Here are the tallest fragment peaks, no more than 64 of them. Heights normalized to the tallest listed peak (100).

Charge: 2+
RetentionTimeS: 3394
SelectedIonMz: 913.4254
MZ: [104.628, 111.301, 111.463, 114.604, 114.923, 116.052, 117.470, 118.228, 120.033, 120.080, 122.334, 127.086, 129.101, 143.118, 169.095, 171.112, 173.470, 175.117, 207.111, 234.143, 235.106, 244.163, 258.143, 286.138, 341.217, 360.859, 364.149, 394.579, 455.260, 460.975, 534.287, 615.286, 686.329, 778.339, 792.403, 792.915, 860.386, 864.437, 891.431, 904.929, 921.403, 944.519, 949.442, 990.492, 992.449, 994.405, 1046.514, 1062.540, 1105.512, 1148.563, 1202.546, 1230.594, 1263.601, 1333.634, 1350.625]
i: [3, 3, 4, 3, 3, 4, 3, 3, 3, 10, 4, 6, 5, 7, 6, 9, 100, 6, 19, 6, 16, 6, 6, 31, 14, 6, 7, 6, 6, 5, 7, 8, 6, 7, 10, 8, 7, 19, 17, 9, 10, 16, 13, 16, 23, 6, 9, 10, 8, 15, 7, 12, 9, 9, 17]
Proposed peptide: SFEEGQSAVLYC[Carbamidomethyl]NPPK
How sure: confident
Theoretical neutral mass: 1824.8352 Da
Mass error: +0.5 ppm
Backbone bonds with an ion: 11 of 15
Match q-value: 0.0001
Source protein: Neural cell adhesion molecule L1 (H4Q32_024888, A0ABQ8KZH8)
Protein positions: 99-114
Species: Labeo rohita
Ions assigned:
* 207.111 = a2
* 891.431 = y7
* 235.106 = b2
* 990.492 = y8
* 1148.563 = y10
* 341.217 = y3
* 120.080 = imm(F)
* 1333.634 = y12
* 615.286 = y5
* 778.339 = y6
* 364.149 = b3
* 244.163 = y2
* 455.260 = y4
* 258.143 = int(SAV)
* 129.101 = y1-H2O

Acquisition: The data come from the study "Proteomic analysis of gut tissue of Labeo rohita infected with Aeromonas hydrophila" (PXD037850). Sample from Labeo rohita. Recorded for this sample: material: intestine tissue; treatment: vehicle (PBS injection); time: 48 hours post infection. Enzymatic digestion was performed using trypsin. Instrument: Orbitrap Fusion (fragmentation by HCD).